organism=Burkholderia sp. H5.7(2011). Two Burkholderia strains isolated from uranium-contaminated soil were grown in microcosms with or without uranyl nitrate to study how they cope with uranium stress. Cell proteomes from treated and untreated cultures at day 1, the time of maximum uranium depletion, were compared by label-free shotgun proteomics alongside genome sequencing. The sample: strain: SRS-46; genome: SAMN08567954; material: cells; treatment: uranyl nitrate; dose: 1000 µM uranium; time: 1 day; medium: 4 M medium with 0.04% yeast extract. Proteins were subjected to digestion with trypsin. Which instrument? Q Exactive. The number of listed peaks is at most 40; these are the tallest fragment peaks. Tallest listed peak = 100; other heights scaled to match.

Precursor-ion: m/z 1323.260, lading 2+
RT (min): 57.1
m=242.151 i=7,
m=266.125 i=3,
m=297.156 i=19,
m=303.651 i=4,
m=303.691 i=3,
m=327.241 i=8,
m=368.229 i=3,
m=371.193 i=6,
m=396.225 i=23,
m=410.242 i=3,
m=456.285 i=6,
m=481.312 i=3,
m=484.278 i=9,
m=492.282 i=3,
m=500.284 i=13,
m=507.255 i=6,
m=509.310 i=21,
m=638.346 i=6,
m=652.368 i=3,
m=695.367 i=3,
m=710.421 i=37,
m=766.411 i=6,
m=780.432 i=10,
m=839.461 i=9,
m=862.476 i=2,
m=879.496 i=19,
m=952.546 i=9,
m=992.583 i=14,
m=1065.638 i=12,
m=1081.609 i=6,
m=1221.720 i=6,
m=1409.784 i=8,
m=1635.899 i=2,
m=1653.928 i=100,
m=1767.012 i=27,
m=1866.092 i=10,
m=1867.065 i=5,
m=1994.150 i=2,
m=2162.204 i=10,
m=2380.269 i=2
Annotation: 500.284: y4, 710.421: y6, 839.461: y7, 952.546: y8, 1065.638: y9, 1221.720: y11, 1409.784: y13, 1653.928: y15, 1767.012: y16, 1866.092: y17, 1994.150: y18, 2162.204: y20, 1081.609: y20(2+), 242.151: b3, 484.278: b5, 652.368: b7, 780.432: b8, 879.496: b9, 992.583: b10, 1635.899: y15-18, 862.476: b9-17, 456.285: a5, 297.156: int(PAQ), 371.193: int(AGIE), 396.225: int(PAQV), 509.310: int(PAQVL)
Peptide: LAGIEPAQVLPFSTGVILEPLPIDR
Estimated confidence: 98%
PTMs: none | Chemical formula: C123H201N29O35 | Explained intensity: 87% | Observed mass: 2644.505 Da | Order not shown by the fragments: L1-G3, I4-E5, P6-A7, P11-F12, S13-T14, G15-V16, P20-L21, P22-R25